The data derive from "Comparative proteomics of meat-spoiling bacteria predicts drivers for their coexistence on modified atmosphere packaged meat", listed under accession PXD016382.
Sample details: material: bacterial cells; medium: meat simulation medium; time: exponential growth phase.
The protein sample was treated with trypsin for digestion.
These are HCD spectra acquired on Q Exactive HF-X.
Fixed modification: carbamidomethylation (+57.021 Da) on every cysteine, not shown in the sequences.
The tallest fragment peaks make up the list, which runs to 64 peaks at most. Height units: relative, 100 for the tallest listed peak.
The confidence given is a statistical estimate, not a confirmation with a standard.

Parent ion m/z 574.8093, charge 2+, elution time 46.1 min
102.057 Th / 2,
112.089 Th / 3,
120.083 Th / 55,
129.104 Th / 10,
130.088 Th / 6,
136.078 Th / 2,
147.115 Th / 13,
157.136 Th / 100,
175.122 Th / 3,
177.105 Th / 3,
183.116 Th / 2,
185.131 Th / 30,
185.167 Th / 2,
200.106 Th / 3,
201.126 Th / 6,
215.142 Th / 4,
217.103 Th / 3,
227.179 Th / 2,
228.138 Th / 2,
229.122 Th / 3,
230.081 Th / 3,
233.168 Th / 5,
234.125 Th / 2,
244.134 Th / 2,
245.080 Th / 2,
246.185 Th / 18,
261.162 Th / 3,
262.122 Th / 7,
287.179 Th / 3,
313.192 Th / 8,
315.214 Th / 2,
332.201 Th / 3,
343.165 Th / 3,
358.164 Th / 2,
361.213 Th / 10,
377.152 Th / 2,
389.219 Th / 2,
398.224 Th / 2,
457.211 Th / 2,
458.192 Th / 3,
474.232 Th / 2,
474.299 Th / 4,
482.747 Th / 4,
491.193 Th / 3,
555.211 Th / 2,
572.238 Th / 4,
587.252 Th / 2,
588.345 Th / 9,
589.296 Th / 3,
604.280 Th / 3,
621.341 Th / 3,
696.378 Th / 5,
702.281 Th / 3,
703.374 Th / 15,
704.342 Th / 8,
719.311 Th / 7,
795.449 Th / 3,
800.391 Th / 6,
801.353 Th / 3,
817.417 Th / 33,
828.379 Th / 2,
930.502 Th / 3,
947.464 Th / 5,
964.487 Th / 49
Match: AIFNDNLDVK, probability 99%
Chemical formula: C51H81N13O17
Theoretical neutral mass: 1147.5873 Da
Explained intensity: 80%
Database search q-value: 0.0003
Stretches of unproven order: A1-I2
Fragment annotation:
102.057 Th / 2 <?>,
112.089 Th / 3 <?>,
120.083 Th / 55 <immonium F>,
129.104 Th / 10 <y1-H2O>,
130.088 Th / 6 <y1-NH3>,
136.078 Th / 2 <?>,
147.115 Th / 13 <y1>,
157.136 Th / 100 <a2>,
175.122 Th / 3 <?>,
177.105 Th / 3 <?>,
183.116 Th / 2 <?>,
185.131 Th / 30 <b2>,
185.167 Th / 2 <?>,
200.106 Th / 3 <?>,
201.126 Th / 6 <LD-CO internal>,
215.142 Th / 4 <?>,
217.103 Th / 3 <?>,
227.179 Th / 2 <?>,
228.138 Th / 2 <NL internal>,
229.122 Th / 3 <LD internal>,
230.081 Th / 3 <ND internal>,
233.168 Th / 5 <IF-CO internal>,
234.125 Th / 2 <FN-CO internal>,
244.134 Th / 2 <?>,
245.080 Th / 2 <?>,
246.185 Th / 18 <y2>,
261.162 Th / 3 <IF internal>,
262.122 Th / 7 <FN internal>,
287.179 Th / 3 <?>,
313.192 Th / 8 <?>,
315.214 Th / 2 <?>,
332.201 Th / 3 <b3>,
343.165 Th / 3 <DNL internal>,
358.164 Th / 2 <?>,
361.213 Th / 10 <y3>,
377.152 Th / 2 <FND internal>,
389.219 Th / 2 <?>,
398.224 Th / 2 <?>,
457.211 Th / 2 <NDNL internal>,
458.192 Th / 3 <DNLD internal>,
474.232 Th / 2 <y8-NH3(2+)>,
474.299 Th / 4 <y4>,
482.747 Th / 4 <y8(2+)>,
491.193 Th / 3 <FNDN internal>,
555.211 Th / 2 <?>,
572.238 Th / 4 <?>,
587.252 Th / 2 <?>,
588.345 Th / 9 <y5>,
589.296 Th / 3 <?>,
604.280 Th / 3 <?>,
621.341 Th / 3 <?>,
696.378 Th / 5 <?>,
702.281 Th / 3 <?>,
703.374 Th / 15 <y6>,
704.342 Th / 8 <?>,
719.311 Th / 7 <?>,
795.449 Th / 3 <?>,
800.391 Th / 6 <y7-NH3>,
801.353 Th / 3 <?>,
817.417 Th / 33 <y7>,
828.379 Th / 2 <?>,
930.502 Th / 3 <?>,
947.464 Th / 5 <y8-NH3>,
964.487 Th / 49 <y8>